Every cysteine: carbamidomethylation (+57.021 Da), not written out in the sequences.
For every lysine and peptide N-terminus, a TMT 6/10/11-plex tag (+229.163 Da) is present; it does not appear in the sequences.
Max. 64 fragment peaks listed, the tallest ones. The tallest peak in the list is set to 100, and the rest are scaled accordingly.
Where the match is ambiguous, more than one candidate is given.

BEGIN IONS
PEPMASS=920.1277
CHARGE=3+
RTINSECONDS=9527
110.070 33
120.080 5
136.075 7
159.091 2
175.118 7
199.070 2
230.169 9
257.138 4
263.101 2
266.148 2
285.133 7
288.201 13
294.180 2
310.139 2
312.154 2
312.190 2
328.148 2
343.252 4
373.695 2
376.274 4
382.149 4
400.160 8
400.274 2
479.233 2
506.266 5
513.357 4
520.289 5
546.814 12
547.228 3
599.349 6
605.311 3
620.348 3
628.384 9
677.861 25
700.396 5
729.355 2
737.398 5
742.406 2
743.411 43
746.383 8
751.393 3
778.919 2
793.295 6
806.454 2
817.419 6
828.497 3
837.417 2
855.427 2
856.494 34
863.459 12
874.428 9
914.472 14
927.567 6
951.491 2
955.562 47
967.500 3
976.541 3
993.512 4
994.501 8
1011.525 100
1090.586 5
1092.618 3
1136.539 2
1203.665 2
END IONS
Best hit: LGIDDLVHFDFMDPPAPETLMR
Confidence: 0.99
Molecular formula: C122[13C]4H193N28[15N]O36S2
Mass error: -3.5 ppm
Cleavages seen: 17 of 21
Observed mass: 2757.361 Da
Peak assignments: 110.07 immonium H; 120.08 immonium F; 175.12 y1; 230.17 whole tag; 257.14 internal HF-CO; 263.10 internal FD; 266.15 internal PPA; 285.13 internal HF; 310.14 internal DPP; 328.15 internal PET; 343.25 b1; 373.70 y6++; 400.16 internal HFD; 400.27 b2; 506.27 y9++; 513.36 b3; 520.29 y4; 546.81 b8++; 547.23 internal HFDF; 620.35 b9++; 628.38 b4; 677.86 b10++; 729.36 y6-NH3; 743.41 b5; 746.38 y6; 751.39 b11++; 817.42 y7; 828.50 a6; 856.49 b6; 874.43 b13++; 914.47 y8; 927.57 a7; 955.56 b7; 993.51 y9-H2O; 994.50 y9-NH3; 1011.53 y9; 1092.62 b8

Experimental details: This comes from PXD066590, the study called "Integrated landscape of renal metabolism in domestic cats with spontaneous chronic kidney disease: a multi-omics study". The biological source of the sample is Felis catus. Protein digestion was performed with trypsin. Which instrument? Orbitrap Fusion Lumos.